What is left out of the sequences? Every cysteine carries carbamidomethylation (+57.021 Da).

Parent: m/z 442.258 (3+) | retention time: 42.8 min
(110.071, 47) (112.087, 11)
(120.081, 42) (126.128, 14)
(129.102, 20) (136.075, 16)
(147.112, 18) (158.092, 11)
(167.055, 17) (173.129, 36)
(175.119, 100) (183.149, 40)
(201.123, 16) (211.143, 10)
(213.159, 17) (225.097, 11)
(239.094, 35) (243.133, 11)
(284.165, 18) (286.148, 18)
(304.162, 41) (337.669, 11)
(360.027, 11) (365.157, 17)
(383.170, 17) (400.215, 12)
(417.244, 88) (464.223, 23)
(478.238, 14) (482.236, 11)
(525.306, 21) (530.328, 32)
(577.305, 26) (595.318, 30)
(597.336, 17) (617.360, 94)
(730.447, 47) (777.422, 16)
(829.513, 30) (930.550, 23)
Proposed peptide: IGSHTVLSLLER [almost certain, 99%]
Formula: C58H101N17O18; Monoisotopic mass: 1323.7510 Da; Matched intensity: 70%; Backbone bonds with an ion: 7 of 11; Observed mass: 1323.752 Da; Peptide ends: one end was not made by the enzyme; Order not shown by the fragments: I1-T5
Peak labels:
110.071,immonium H
112.087,immonium R-NH3
158.092,y1-NH3
173.129,internal-TV-CO
175.119,y1
201.123,internal-TV
213.159,internal-VL
225.097,internal-SH
243.133,internal-LE
286.148,y2-H2O
304.162,y2
383.170,internal-GSHT
400.215,y3-NH3
417.244,y3
478.238,b5-H2O
525.306,y9-H2O^2+
530.328,y4
577.305,b6-H2O
595.318,b6
597.336,y11-H2O^2+
617.360,y5
730.447,y6
777.422,b8-H2O
829.513,y7

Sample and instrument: The protease used was trypsin. The measurements used Q Exactive as the mass spectrometer and HCD for fragmentation.